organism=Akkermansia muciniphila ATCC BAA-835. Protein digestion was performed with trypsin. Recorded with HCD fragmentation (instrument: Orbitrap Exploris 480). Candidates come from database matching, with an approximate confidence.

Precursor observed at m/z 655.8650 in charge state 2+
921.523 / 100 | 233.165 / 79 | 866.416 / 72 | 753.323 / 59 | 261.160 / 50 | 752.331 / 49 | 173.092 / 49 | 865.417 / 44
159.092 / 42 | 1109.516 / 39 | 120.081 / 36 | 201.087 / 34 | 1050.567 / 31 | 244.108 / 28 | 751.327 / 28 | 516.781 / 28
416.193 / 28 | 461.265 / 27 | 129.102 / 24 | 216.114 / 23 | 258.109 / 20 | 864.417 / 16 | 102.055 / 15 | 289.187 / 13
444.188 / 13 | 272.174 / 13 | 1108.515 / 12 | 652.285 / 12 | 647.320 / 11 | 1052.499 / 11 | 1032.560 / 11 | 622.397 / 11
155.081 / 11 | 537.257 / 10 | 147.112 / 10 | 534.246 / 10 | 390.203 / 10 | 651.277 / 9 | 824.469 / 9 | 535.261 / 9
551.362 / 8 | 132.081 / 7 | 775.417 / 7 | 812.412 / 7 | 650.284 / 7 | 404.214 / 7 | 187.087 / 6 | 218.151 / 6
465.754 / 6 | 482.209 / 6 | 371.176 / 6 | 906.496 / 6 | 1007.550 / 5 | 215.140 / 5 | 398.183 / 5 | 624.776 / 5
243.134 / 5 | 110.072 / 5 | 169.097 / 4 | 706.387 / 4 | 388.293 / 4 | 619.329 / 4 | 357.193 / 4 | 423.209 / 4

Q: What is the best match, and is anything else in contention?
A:
#1 FLEPAMAYLKK	99%

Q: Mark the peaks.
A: 102.055 [immonium E] | 120.081 [immonium F] | 129.102 [y1-H2O+] | 147.112 [y1+] | 233.165 [a2+] | 261.160 [b2+] | 371.176 [internal PAMA] | 388.293 [y3+] | 390.203 [b3+] | 461.265 [y8++] | 516.781 [y9-H2O++] | 551.362 [y4+] | 622.397 [y5+] | 647.320 [internal PAMAYL] | 824.469 [y7+] | 921.523 [y8+] | 1032.560 [y9-H2O+] | 1050.567 [y9+]